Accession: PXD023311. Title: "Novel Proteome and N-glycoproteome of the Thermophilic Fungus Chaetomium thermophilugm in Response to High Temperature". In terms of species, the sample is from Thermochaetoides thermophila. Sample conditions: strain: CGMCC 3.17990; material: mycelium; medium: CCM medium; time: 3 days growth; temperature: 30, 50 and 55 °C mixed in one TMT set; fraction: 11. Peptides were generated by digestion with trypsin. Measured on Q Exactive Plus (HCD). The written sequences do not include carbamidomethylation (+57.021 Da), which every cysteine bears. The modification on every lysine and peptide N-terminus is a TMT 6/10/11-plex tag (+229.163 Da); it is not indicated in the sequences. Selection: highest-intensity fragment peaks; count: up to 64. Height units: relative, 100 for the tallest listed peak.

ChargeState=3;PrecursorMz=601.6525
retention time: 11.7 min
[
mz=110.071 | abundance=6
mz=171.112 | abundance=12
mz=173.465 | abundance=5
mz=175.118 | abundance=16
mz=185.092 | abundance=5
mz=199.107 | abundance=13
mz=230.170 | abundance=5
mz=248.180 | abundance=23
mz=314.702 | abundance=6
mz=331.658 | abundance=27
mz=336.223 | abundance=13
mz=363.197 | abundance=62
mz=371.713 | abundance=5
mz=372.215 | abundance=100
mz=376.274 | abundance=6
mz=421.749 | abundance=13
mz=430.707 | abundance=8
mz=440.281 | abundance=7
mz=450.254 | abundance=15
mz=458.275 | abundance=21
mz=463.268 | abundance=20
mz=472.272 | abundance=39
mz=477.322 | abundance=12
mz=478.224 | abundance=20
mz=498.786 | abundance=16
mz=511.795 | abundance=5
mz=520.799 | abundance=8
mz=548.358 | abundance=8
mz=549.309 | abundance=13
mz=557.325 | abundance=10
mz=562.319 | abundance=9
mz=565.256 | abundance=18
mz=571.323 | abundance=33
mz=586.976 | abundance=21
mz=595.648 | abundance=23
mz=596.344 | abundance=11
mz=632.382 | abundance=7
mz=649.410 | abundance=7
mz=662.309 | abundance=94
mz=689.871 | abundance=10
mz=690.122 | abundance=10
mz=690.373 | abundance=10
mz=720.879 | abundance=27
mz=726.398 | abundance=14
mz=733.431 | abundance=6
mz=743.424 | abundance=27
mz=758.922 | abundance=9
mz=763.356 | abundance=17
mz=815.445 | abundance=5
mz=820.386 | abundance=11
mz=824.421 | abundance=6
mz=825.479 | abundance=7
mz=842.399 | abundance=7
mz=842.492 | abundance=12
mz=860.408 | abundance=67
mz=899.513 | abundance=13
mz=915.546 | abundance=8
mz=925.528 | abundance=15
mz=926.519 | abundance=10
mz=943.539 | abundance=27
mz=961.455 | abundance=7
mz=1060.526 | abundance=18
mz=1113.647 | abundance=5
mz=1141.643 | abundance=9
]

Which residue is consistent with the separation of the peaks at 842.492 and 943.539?
Gap 101.047: threonine (T), residue mass 101.048.

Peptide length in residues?
Number of residues: 14.

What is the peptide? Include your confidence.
{"RIEDVTPTPSDSTR": "99%"}

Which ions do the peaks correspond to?
171.112: internal TP-CO
175.118: y1
185.092: internal PS
199.107: internal TP
230.170: intact tag
314.702: b3++
331.658: y6++
363.197: y3
372.215: b4++
421.749: b5++
430.707: y8++
463.268: b6-H2O++
472.272: b6++
478.224: y4
511.795: b7-H2O++
520.799: b7++
562.319: b8-H2O++
565.256: y5
571.323: b8++
595.648: prec-H2O+++
662.309: y6
720.879: b11++
726.398: b4-NH3
743.424: b4
763.356: y7
842.399: y8-H2O
842.492: b5
860.408: y8
915.546: a6
925.528: b6-H2O
926.519: b6-NH3
943.539: b6
961.455: y9
1060.526: y10
1113.647: a8
1141.643: b8

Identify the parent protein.
40S ribosomal protein S14-like protein (CTHT_0071230, G0SFL1, Chaetomium thermophilum), residues 127 to 140.

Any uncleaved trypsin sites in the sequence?
1 missed, following R1.